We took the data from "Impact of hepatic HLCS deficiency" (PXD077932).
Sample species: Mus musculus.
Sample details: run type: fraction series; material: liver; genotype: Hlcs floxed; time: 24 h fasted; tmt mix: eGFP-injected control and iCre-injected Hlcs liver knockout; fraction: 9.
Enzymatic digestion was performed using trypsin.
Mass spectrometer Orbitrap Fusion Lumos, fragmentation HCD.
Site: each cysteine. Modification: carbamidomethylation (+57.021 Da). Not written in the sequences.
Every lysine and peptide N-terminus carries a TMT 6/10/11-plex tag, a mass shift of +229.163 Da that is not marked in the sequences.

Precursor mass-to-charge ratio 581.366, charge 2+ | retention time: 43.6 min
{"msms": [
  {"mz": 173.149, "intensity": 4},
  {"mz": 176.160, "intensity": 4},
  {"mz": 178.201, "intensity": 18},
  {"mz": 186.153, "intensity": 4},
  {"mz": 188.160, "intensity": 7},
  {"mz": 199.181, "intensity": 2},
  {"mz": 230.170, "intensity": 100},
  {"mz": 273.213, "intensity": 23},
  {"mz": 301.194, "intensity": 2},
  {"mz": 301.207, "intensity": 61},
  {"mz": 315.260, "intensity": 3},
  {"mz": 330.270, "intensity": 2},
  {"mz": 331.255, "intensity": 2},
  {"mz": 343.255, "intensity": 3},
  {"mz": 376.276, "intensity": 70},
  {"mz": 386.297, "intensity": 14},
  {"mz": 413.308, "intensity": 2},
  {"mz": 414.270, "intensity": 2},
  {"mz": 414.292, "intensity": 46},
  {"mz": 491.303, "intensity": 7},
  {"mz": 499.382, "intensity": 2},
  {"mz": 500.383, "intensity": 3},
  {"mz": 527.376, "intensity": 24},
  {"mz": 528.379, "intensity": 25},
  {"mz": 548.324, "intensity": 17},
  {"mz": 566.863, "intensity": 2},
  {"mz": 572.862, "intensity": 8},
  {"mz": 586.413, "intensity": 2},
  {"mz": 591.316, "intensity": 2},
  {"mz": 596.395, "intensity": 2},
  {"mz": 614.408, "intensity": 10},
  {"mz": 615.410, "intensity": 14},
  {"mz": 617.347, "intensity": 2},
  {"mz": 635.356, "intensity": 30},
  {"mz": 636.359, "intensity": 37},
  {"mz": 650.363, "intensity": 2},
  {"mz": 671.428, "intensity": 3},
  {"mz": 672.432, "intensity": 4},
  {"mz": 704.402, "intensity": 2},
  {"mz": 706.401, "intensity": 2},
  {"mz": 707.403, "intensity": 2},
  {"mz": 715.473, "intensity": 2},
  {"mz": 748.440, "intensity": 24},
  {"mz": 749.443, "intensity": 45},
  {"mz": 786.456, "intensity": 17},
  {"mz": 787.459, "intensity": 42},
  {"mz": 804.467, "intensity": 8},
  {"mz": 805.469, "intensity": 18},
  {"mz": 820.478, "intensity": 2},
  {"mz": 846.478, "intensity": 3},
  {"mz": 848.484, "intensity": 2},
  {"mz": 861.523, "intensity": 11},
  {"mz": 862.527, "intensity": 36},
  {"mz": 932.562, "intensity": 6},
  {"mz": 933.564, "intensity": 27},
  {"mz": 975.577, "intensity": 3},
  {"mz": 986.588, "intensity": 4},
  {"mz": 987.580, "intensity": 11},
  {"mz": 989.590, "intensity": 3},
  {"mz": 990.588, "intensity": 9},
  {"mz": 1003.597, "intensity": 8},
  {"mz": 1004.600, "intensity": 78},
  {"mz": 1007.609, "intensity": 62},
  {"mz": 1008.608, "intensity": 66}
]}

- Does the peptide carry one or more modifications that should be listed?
  No, none to report.

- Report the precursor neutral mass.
  1160.717 Da [(m/z − 1.00728) × 2].

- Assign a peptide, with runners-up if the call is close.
  ILASGDK - 98%

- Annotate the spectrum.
  y1 +K = 376.276; y2 +D = 491.303; y3 +G = 548.324; y4 +S = 635.356; y5 +A = 706.401; b1 +I = 343.255; b3 +LA = 527.376; b4 +S = 614.408; b5 +G = 671.428; b6 +D = 786.456; y4-H2O = 617.347; b4-H2O = 596.395; a1 = 315.260; a3 = 499.382; a4 = 586.413; cleaved tag = 230.170

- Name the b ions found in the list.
  b1, b3, b4, b5 and b6.

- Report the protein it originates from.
  Zinc finger protein 160 (Zfp160, E9Q459), residues 113 to 119.